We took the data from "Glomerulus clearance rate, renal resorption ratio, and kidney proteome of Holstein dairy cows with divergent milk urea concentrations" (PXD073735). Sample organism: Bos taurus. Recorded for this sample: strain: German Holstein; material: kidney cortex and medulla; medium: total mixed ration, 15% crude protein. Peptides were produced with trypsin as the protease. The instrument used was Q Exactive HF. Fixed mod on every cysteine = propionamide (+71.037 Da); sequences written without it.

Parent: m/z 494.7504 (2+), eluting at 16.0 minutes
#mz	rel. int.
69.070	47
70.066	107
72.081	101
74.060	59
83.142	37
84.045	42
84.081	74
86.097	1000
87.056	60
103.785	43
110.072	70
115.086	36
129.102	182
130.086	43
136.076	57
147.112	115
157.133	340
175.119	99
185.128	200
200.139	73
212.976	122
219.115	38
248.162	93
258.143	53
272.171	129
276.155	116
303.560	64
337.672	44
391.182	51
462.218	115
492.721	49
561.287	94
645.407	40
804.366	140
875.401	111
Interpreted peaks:
ion	m/z
V immonium	72.081
E-18 immonium	84.045
K-17 immonium	84.081
L/I immonium	86.097
N immonium	87.056
y1-18	129.102
y1-17	130.086
y1	147.112
a2	157.133
b2	185.128
y2-18	258.143
y2	276.155
y3	391.182
y4	462.218
y5	561.287
y7	804.366
y8	875.401
Likeliest peptide: IANEVADEK 99%
Formula: C41H69N11O17 | Theoretical neutral mass: 987.4873 Da | Bonds covered: 7 of 8 | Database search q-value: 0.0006 | Order not fixed by the main ion series: N3-E4